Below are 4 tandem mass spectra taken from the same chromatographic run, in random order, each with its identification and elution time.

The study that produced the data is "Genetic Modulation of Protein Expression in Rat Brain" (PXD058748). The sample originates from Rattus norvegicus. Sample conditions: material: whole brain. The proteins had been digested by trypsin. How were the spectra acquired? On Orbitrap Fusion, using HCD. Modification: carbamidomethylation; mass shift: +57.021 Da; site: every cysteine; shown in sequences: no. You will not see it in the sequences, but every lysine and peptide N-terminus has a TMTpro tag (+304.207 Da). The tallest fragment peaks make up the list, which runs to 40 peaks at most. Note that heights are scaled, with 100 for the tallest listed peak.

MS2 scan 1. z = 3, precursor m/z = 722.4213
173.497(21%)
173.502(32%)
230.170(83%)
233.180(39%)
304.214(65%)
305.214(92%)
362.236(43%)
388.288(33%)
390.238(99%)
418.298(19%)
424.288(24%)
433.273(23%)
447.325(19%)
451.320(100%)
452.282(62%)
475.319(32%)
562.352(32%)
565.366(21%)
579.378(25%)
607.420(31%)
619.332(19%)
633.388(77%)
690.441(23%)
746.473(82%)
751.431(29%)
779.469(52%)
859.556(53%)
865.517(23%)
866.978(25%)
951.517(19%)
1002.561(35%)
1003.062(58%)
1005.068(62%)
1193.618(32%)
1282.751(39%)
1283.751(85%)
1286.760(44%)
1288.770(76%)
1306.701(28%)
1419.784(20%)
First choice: GISALLLNQGDGDRK 99%
Peaks accounted for: 451.320 = y1, 390.238 = y4(2+), 305.214 = tag ion, 746.473 = b5, 633.388 = b4, 304.214 = y2(2+), 859.556 = b6, 779.469 = y4, 362.236 = b1, 475.319 = b2, 562.352 = b3, 1193.618 = y8, 607.420 = y2, 1306.701 = y9, 1419.784 = y10, 447.325 = a2, 951.517 = y6
Eluted at 75.1 min

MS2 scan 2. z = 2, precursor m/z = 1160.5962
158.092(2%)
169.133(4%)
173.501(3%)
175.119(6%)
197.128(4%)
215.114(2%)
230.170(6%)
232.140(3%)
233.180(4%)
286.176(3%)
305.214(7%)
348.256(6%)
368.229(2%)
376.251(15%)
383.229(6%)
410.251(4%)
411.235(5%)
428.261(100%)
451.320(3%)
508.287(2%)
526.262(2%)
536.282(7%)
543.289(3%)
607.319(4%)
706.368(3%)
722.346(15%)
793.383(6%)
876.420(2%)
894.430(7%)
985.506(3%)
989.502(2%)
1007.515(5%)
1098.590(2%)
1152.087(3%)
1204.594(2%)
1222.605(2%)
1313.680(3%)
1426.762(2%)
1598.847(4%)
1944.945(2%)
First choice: ACADATLSQITNNIDPVGR 99%
Peaks accounted for: 428.261 = y4, 376.251 = b1, 722.346 = b4, 305.214 = tag ion, 894.430 = b6, 536.282 = b2, 793.383 = b5, 348.256 = a1, 175.119 = y1, 411.235 = y4-NH3, 1007.515 = b7, 1598.847 = y15, 410.251 = y4-H2O, 607.319 = b3, 169.133 = internal PV-CO, 197.128 = internal PV, 232.140 = y2, 1152.087 = precursor-NH3(2+), 985.506 = y9, 1313.680 = y12, 286.176 = internal ATL, 543.289 = y5, 989.502 = b7-H2O, 1222.605 = b9, 508.287 = a2, 1098.590 = y10, 1426.762 = y13, 215.114 = y2-NH3, 1204.594 = b9-H2O, 876.420 = b6-H2O, 526.262 = y5-NH3, 158.092 = y1-NH3, 1944.945 = y18
Eluted at 87.5 min

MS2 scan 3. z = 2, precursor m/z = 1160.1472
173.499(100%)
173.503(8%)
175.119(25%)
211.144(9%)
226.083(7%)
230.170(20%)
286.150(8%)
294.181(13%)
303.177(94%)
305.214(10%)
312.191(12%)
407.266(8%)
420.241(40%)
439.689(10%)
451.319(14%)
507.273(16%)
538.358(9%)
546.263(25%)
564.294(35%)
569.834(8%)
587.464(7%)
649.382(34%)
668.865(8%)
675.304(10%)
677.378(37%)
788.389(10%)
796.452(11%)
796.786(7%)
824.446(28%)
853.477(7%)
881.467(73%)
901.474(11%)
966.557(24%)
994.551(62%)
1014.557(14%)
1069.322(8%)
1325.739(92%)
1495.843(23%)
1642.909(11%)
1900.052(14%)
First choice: DSGLFGIPLTILLEQDQR 99%
Peaks accounted for: 303.177 = y2, 1325.739 = y11, 881.467 = b6, 994.551 = b7, 420.241 = b1, 677.378 = b4, 564.294 = b3, 649.382 = a4, 824.446 = b5, 175.119 = y1, 546.263 = y4, 966.557 = a7, 1495.843 = y13, 507.273 = b2, 1014.557 = y8, 1900.052 = y17, 294.181 = internal PLT-H2O, 312.191 = internal PLT, 901.474 = y7, 1642.909 = y14, 796.452 = a5, 675.304 = y5, 788.389 = y6, 305.214 = tag ion, 211.144 = internal IP, 538.358 = internal PLTIL, 286.150 = y2-NH3, 853.477 = a6
Eluted at 102.2 min

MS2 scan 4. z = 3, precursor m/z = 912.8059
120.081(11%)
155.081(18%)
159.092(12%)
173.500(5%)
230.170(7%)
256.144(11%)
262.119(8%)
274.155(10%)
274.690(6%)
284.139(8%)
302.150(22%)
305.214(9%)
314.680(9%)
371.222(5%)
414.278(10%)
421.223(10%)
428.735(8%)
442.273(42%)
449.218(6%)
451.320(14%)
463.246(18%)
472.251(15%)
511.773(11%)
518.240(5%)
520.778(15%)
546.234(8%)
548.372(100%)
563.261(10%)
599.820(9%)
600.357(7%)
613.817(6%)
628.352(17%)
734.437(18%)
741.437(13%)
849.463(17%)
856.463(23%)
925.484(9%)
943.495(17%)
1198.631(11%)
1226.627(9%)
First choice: HWLDSPWPGFFNVDGEPK 99%
Peaks accounted for: 548.372 = y2, 442.273 = b1, 856.463 = b4, 302.150 = internal PGF, 463.246 = b5-H2O(2+), 734.437 = y4, 155.081 = internal PG, 628.352 = b2, 849.463 = y5, 943.495 = b5, 520.778 = b6(2+), 472.251 = b5(2+), 451.320 = y1, 741.437 = b3, 159.092 = immonium W, 120.081 = immonium F, 1198.631 = a7, 256.144 = internal PW-CO, 511.773 = b6-H2O(2+), 414.278 = a1, 563.261 = internal PGFFN, 305.214 = tag ion, 1226.627 = b7, 314.680 = b2(2+), 925.484 = b5-H2O, 428.735 = b4(2+), 284.139 = internal PW, 262.119 = internal FN, 600.357 = a2, 449.218 = internal PGFF, 613.817 = b7(2+), 274.690 = y2(2+), 371.222 = b3(2+)
Eluted at 95.3 min